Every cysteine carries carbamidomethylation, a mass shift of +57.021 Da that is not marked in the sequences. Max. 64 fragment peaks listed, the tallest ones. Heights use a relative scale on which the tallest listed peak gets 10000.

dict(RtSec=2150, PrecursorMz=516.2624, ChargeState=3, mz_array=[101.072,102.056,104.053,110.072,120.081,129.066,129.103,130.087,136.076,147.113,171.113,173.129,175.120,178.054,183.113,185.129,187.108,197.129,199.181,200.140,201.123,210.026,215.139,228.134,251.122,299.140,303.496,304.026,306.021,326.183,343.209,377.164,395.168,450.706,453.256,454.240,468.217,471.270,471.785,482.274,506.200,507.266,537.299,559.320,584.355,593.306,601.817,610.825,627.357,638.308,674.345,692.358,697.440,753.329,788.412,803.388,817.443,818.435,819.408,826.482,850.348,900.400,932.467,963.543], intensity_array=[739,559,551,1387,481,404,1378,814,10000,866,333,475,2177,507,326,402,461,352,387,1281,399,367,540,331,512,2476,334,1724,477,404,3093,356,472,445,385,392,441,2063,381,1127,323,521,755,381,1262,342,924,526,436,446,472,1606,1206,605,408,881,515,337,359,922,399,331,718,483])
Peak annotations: 101.072 Imm-Q | 102.056 Imm-E | 110.072 Imm-H | 136.076 Imm-Y | 175.120 y1 | 299.140 a2 | 326.183 y3-NH3 | 343.209 y3 | 395.168 EQH internal | 453.256 y4-H2O | 454.240 y4-NH3 | 471.270 y4 | 482.274 y8++ | 537.299 y9-H2O++ | 584.355 y5 | 601.817 y10-H2O++ | 610.825 y10++ | 692.358 y11++ | 697.440 y6 | 826.482 y7 | 850.348 b6 | 963.543 y8
Shortlist:
1) YYEQHELIQPAR (0.99)
Modifications: none; Monoisotopic mass: 1545.7576 Da; Explained intensity: 60%; Bond coverage: 9 of 11; Neutral mass: 1545.765 Da; Residues whose order the peaks leave open: E3-Q4, P10-A11

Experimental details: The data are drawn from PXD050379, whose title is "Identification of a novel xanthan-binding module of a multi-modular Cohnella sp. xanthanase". Organism(s): Cohnella sp. Digestion: trypsin. Mass spectrometer Q Exactive HF, fragmentation HCD.